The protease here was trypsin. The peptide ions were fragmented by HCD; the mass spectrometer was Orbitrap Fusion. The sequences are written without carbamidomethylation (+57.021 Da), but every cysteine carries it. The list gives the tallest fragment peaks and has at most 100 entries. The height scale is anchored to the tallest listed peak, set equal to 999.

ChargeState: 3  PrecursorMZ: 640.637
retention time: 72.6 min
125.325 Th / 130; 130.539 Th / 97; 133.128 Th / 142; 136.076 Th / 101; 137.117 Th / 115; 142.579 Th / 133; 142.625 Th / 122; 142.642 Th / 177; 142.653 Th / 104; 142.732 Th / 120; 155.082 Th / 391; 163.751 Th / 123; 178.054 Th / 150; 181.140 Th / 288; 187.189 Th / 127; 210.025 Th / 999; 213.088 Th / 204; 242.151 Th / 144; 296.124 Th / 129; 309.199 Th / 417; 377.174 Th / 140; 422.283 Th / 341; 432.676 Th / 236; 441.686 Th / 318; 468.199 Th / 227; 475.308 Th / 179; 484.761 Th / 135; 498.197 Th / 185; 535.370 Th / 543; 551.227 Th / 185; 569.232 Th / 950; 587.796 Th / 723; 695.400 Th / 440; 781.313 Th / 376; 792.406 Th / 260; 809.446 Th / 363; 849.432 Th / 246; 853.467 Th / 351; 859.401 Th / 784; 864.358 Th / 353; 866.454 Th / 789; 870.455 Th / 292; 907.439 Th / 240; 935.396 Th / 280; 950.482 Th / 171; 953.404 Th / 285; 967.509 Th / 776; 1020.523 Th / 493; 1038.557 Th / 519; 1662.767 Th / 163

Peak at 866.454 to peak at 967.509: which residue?
That is a gap of 101.055, so it matches threonine (T) (residue mass 101.048).

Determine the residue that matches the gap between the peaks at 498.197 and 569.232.
The difference is 71.035, which corresponds to alanine (A), residue mass 71.037.

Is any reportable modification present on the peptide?
Yes, this peptide has a heavy SILAC label on R18.

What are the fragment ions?
- 181.140: y1
- 213.088: int. PD
- 242.151: int. LQ
- 309.199: y2
- 422.283: y3
- 432.676: b9-H2O 2+
- 441.686: b9 2+
- 468.199: b10-H2O 2+
- 498.197: b5
- 535.370: y4
- 551.227: b6-H2O
- 569.232: b6
- 695.400: y5
- 781.313: b8
- 792.406: y6-NH3
- 809.446: y6
- 849.432: y7-NH3
- 864.358: b9-H2O
- 866.454: y7
- 935.396: b10-H2O
- 950.482: y8-NH3
- 953.404: b10
- 967.509: y8
- 1038.557: y9

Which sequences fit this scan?
GSHTDAPDTATGNCLLQR[Label:13C(6)]
Conf.: 0.99